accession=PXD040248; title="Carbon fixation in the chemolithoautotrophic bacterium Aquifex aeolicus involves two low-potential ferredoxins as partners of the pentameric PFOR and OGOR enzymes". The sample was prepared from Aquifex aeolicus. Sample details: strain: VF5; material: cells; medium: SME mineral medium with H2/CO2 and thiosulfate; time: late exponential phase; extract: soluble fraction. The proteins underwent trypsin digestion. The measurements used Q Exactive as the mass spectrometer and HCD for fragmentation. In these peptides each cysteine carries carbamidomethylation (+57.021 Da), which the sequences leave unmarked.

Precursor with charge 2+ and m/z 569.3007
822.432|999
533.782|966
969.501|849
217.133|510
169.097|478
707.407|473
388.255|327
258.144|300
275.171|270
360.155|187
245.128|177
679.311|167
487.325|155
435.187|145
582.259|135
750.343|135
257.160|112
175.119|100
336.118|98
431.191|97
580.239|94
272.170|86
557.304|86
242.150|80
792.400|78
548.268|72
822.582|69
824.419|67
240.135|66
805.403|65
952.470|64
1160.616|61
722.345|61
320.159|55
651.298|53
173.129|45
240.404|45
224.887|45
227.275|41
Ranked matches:
  APFDGYVIQK (confidence 0.99)
PTMs: none; Precursor mass error: +0.2 ppm; Bond coverage: 7 of 9; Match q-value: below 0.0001; Protein match: Acriflavin resistance protein AcrE (acrE, O66917); Protein's organism: Aquifex aeolicus; Observed mass: 1136.587 Da; Order not shown by the fragments: G5-Y6, Q9-K10
Explained peaks:
822.432|999 = y7
533.782|966 = y9 2+
969.501|849 = y8
217.133|510 = int. PF-CO
169.097|478 = b2
707.407|473 = y6
388.255|327 = y3
258.144|300 = y2-NH3
275.171|270 = y2
360.155|187 = int. PFD
245.128|177 = int. PF
679.311|167 = int. PFDGYV
487.325|155 = y4
435.187|145 = int. DGYV
582.259|135 = unassigned
750.343|135 = b7
257.160|112 = y2-H2O
175.119|100 = unassigned
336.118|98 = int. DGY
431.191|97 = b4
580.239|94 = int. PFDGY
272.170|86 = unassigned
557.304|86 = unassigned
242.150|80 = int. IQ
792.400|78 = unassigned
548.268|72 = unassigned
822.582|69 = unassigned
824.419|67 = unassigned
240.135|66 = unassigned
805.403|65 = y7-NH3
952.470|64 = y8-NH3
1160.616|61 = unassigned
722.345|61 = a7
320.159|55 = int. GYV
651.298|53 = unassigned
173.129|45 = unassigned
240.404|45 = unassigned
224.887|45 = unassigned
227.275|41 = unassigned